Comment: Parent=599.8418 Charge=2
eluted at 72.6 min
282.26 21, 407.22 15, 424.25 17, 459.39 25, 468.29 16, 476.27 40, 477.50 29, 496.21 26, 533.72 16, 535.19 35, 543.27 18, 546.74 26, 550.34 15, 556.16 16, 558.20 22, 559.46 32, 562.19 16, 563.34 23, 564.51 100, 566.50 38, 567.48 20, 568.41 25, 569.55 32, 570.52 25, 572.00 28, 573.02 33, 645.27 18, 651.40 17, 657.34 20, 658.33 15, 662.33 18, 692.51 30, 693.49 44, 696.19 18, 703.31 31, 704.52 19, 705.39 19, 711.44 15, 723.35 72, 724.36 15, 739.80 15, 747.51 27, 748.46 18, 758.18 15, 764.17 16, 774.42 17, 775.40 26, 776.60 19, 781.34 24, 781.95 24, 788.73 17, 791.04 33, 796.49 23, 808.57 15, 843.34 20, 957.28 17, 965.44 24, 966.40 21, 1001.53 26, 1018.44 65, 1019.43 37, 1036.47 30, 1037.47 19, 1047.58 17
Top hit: R[+6.0201]ALEWLGADR[+6.0201]
Est. probability: 99%
Modifications: a heavy SILAC label on R1 and a heavy SILAC label on R10
Elemental formula: C40[13C]12H83N17O15
Calculated monoisotopic mass: 1197.6657 Da
Error: +2.8 ppm
Bond coverage: 6 of 9
Organism: Homo sapiens
Order not fixed by the main ion series: L3-E4, G7-D9
Fragment ions:
424.25 y4
476.27 b4
645.27 b5-NH3
662.33 b5
723.35 y6
724.36 y6 iso1
775.40 b6
965.44 y8
1018.44 b9
1019.43 b9 iso1
1036.47 y9
1037.47 y9 iso1

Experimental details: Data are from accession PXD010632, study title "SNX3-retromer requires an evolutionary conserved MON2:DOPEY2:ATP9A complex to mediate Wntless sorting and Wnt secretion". Derived from Homo sapiens. Sample conditions: strain: RPE-1; material: cell lysate; extract: GFP nanotrap immunoprecipitation; silac channels: GFP (light), GFP-SNX3 (medium), GFP-SNX12 (heavy). Digestion: trypsin. Which instrument and fragmentation? LTQ Orbitrap Velos and CID. Fragment tolerance: 0.5 m/z.